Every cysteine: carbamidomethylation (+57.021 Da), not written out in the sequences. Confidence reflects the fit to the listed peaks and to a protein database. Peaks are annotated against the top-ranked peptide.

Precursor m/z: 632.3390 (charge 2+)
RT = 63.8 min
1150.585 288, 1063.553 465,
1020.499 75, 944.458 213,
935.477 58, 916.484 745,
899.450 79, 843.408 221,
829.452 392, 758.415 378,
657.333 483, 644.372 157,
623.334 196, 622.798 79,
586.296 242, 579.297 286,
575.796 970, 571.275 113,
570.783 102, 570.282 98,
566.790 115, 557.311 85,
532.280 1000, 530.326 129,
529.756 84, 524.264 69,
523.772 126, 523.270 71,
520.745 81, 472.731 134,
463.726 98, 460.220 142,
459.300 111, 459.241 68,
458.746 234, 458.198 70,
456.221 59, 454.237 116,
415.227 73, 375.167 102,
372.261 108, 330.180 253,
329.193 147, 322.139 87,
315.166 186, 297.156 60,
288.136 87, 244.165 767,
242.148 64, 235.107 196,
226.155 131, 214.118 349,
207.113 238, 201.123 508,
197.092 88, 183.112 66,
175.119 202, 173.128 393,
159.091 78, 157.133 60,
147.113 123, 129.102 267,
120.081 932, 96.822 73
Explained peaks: 532.28 (y10²⁺), 575.80 (y11²⁺), 120.08 (imm(F)), 244.17 (y2), 916.48 (y9), 201.12 (b2), 1063.55 (y10), 173.13 (a2), 829.45 (y8), 758.42 (y7), 1150.59 (y11), 129.10 (y1-H2O), 330.18 (b3-H2O), 207.11 (internal SF-CO), 458.75 (y9²⁺), 235.11 (internal SF), 623.33 (prec-H2O²⁺), 644.37 (y6), 226.16 (y2-H2O), 530.33 (y5), 523.77 (y10-NH3²⁺), 147.11 (y1), 566.79 (y11-H2O²⁺), 372.26 (y3), 322.14 (internal SFS), 899.45 (y9-NH3), 415.23 (y8²⁺), 523.27 (y10-H2O²⁺), 183.11 (b2-H2O)
Hits:
1. ISFSANNASKPK (prob. 99%)
Monoisotopic mass: 1262.6619 Da | Cleavages seen: 10 of 11 | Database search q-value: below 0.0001 | Order taken from the database: A8-S9

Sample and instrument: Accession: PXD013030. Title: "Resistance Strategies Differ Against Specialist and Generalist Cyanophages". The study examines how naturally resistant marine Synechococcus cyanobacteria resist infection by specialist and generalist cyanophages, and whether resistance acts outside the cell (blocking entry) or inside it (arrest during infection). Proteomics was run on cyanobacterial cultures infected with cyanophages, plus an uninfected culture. Recorded for this sample: organism: Synechococcus; treatment: uninfected. The proteins underwent trypsin digestion. Acquisition: HCD on Q Exactive.